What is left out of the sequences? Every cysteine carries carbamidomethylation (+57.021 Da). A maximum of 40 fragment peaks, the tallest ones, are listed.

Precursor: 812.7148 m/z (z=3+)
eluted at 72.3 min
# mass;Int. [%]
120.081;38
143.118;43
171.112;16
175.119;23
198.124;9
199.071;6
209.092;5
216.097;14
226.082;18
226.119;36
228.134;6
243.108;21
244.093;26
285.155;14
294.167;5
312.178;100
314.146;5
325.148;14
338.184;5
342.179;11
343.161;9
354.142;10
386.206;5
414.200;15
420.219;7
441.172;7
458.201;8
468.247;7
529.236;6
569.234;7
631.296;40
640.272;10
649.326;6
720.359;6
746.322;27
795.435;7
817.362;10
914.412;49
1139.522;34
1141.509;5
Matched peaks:
175.12  y1 +R
312.18  y2 +H
631.30  y5 +GFD
746.32  y6 +N(+0.98)
817.36  y7 +A
914.41  y8 +P
1139.52  y10 +PQ
171.11  b2 +GI
285.16  b3 +N
414.20  b4 +E
294.17  y2-H2O
143.12  a2
386.21  a4
198.12  internal QP-CO
216.10  internal QS
226.08  internal NE-H2O
226.12  internal QP
228.13  internal IN
243.11  internal QN
244.09  internal NE
314.15  internal NQA
325.15  internal NEV-H2O
343.16  internal NEV
458.20  internal QSQN
120.08  immonium F
Proposed sequence: GINEVQSQNQAQPQPAN(+0.98)GFDHR 90%
Modified residues: deamidation on N17
Formula: C101H154N34O37
Precursor mass error: +0.5 ppm
Cleavages seen: 10 of 21
Protein match: Transcriptional corepressor Cyc8 (KXV57_005783, A0A229X907)
Position in protein: 480-501
Precursor neutral mass: 2435.123 Da

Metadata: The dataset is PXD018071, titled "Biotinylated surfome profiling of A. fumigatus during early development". This sample is of Aspergillus fumigatus CEA10 origin. Recorded for this sample: strain: CEA10; extract: SDS buffer extract. Proteins were cut into peptides with trypsin. The instrument in this experiment was Q Exactive HF.